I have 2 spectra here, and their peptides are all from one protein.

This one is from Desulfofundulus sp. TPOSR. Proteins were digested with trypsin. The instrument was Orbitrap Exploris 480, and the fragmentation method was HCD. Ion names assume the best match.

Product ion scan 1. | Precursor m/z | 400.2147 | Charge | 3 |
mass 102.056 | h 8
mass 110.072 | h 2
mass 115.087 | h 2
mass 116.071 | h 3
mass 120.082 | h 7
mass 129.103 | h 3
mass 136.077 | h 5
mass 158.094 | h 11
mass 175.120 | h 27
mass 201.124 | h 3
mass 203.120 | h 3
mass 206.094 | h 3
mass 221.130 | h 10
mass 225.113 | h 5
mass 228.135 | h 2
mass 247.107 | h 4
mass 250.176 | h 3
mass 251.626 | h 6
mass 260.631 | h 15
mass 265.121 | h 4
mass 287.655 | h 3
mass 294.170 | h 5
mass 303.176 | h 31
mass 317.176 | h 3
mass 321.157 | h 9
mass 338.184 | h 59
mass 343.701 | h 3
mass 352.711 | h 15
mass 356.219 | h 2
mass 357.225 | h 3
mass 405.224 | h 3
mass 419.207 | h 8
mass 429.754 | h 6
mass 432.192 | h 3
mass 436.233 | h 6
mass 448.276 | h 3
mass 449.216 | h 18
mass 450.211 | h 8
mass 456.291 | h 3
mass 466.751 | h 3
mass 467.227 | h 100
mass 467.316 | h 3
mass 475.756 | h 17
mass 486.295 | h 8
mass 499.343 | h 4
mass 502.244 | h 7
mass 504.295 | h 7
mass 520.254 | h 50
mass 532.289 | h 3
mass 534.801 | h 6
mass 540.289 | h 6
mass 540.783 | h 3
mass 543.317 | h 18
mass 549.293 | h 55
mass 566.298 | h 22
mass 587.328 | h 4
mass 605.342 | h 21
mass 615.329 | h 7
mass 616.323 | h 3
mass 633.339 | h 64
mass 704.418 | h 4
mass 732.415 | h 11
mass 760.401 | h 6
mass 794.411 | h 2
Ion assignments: 102.056 -> E immonium, 120.082 -> F immonium, 136.077 -> Y immonium, 158.094 -> y1-17, 175.120 -> y1, 203.120 -> b3^2+, 221.130 -> a2, 225.113 -> y3-18^2+, 251.626 -> b4-18^2+, 260.631 -> b4^2+, 317.176 -> b5^2+, 321.157 -> y2-17, 338.184 -> y2, 405.224 -> b3, 419.207 -> internal FRD, 449.216 -> y3-18, 466.751 -> y7-18^2+, 467.227 -> y3, 475.756 -> y7^2+, 502.244 -> b4-18, 520.254 -> b4, 532.289 -> internal FRDL, 540.289 -> y8-18^2+, 540.783 -> y8-17^2+, 549.293 -> y8^2+, 566.298 -> y4, 605.342 -> a5, 615.329 -> b5-18, 633.339 -> b5, 704.418 -> a6, 732.415 -> b6, 794.411 -> y6
Call: TFRDLVEYR
Posterior probability: 99%

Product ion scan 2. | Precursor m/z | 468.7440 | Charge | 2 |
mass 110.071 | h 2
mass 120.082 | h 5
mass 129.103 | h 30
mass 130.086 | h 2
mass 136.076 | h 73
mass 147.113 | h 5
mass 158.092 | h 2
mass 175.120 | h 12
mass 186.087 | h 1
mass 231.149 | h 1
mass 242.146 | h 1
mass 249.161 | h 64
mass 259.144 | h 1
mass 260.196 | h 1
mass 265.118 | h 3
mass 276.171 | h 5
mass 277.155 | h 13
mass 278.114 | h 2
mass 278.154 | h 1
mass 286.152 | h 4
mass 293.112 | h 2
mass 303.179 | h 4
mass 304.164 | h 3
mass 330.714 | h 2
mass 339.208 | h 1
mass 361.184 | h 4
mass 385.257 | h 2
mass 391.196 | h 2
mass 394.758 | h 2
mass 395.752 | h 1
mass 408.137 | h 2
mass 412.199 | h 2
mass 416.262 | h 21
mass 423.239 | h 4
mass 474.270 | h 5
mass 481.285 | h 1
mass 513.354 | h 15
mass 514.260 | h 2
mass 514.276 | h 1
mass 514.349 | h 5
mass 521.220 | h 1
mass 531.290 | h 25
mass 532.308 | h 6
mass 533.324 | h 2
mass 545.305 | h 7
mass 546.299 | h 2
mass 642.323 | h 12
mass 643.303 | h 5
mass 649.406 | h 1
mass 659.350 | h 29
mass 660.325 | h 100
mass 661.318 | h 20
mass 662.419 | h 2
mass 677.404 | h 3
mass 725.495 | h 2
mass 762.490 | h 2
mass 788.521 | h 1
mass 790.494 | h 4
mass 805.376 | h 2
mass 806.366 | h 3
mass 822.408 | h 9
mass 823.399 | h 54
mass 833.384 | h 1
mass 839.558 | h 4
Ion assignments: 136.076 -> Y immonium, 158.092 -> y1-17, 175.120 -> y1, 249.161 -> a2, 259.144 -> b2-18, 265.118 -> internal YE-28, 277.155 -> b2, 286.152 -> y2-17, 293.112 -> internal YE, 303.179 -> y2, 412.199 -> y6^2+, 416.262 -> y3, 514.260 -> y4-17, 521.220 -> b4, 531.290 -> y4, 642.323 -> y5-18, 643.303 -> y5-17, 660.325 -> y5, 805.376 -> y6-18, 806.366 -> y6-17, 823.399 -> y6
Call: LYEDLQR
Posterior probability: 99%

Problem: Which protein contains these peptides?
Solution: DEAD/DEAH box helicase (GFC01_00860, A0A6N7INE7, Desulfofundulus thermobenzoicus).